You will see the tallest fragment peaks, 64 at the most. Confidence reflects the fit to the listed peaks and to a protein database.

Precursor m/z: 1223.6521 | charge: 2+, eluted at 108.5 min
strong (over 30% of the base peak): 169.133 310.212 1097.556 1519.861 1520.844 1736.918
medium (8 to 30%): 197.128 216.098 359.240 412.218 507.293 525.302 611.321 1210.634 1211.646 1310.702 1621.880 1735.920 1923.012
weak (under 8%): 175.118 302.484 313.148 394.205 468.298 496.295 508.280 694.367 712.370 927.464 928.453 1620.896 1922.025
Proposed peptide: SQPVLWDTPLVLPPEASAADALR
Confidence: 50%
Other candidates: SQPVLWDTPIVLPPEASAADALR (50%)
These differ only by I and L, which have the same mass.
Peak assignments for the leading candidate: 169.13 int PV-CO; 175.12 y1; 197.13 int PV; 216.10 b2; 310.21 int PVL; 313.15 b3; 359.24 y3; 394.21 b4-H2O; 412.22 b4; 507.29 b5-H2O; 508.28 b5-NH3; 525.30 b5; 611.32 int PVLWD; 712.37 int PVLWDT; 927.46 b8; 1097.56 y11; 1210.63 y12; 1211.65 y12 isotope; 1620.90 y16; 1735.92 y17

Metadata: Organism(s): Microbacterium sp. Protease: trypsin. Recorded on Q Exactive HF.